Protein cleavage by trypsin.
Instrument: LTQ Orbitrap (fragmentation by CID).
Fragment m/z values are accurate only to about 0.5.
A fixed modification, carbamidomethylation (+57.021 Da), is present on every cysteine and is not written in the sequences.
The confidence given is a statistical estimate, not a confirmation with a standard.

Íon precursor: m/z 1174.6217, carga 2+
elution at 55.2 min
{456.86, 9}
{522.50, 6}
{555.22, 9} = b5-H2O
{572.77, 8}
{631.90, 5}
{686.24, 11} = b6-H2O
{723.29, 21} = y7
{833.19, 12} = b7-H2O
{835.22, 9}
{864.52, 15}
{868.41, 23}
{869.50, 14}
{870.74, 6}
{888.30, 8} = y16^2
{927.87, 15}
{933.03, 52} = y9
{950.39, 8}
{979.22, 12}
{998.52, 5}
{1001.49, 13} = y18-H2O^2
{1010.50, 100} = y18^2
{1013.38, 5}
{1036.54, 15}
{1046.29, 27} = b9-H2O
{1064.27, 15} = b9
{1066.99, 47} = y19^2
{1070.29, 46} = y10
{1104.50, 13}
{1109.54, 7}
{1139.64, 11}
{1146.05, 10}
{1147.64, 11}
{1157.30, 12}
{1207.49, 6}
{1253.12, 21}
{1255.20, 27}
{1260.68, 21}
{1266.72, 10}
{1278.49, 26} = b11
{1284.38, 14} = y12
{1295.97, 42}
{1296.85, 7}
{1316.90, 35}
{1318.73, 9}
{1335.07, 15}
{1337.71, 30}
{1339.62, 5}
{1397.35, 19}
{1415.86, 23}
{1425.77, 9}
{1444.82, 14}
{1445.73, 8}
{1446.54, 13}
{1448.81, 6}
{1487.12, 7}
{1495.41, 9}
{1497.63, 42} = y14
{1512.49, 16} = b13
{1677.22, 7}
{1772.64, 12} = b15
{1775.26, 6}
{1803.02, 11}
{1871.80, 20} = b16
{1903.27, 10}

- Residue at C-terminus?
  The residue is lysine (K).

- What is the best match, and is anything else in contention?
  1. TNIPFMFNVITHPIFVSGDAK (confidence 90%)